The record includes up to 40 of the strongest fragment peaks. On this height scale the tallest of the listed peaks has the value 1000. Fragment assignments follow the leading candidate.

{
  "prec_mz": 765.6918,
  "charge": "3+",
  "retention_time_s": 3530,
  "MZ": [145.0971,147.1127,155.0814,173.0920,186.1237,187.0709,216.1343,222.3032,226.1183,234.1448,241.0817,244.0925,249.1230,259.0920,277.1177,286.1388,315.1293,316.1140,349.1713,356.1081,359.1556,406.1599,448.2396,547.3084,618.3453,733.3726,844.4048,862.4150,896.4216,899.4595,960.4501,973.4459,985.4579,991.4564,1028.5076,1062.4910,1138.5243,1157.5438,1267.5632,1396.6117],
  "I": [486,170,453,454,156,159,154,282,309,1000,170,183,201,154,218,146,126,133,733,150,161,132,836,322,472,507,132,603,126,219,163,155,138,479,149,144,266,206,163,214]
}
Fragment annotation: 147.11: y1, 234.14: y2, 349.17: y3, 448.24: y4, 547.31: y5, 618.35: y6, 733.37: y7, 862.42: y8, 991.46: y9, 1138.52: y10, 1267.56: y11, 1396.61: y12, 173.09: b2, 359.16: b4, 899.46: b9, 1028.51: b10, 1157.54: b11, 844.40: y8-18, 973.45: y9-18, 896.42: y16-17(2+), 960.45: y17-17(2+), 155.08: b2-18, 226.12: b3-18, 145.10: a2, 216.13: a3, 186.12: GK internal, 187.07: AD internal, 241.08: EE-18 internal, 244.09: DQ internal, 249.12: EF-28 internal, 259.09: EE internal, 277.12: EF internal, 286.14: DAV internal, 315.13: ADQ internal, 316.11: EDA internal, 406.16: EEF internal
Best match: ATADQQGKVEEFEEDAVVDSK [99%]
Mass error: -0.6 ppm
Share of listed intensity explained: 94%
Cleavages seen: 14 of 20
Protein: PGR5-like protein 1A, chloroplastic (KK1_002704, A0A151SNV3)
Residues: 57-77
Organism: Cajanus cajan
Observed mass: 2294.054 Da
Residues whose order the peaks leave open: A1-T2, A3-D4, Q5-V9

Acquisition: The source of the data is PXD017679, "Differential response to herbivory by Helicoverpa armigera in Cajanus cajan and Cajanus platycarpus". Sample from Cajanus cajan. Sample conditions: material: leaf. Digested with trypsin. For these measurements the instrument was Q Exactive HF.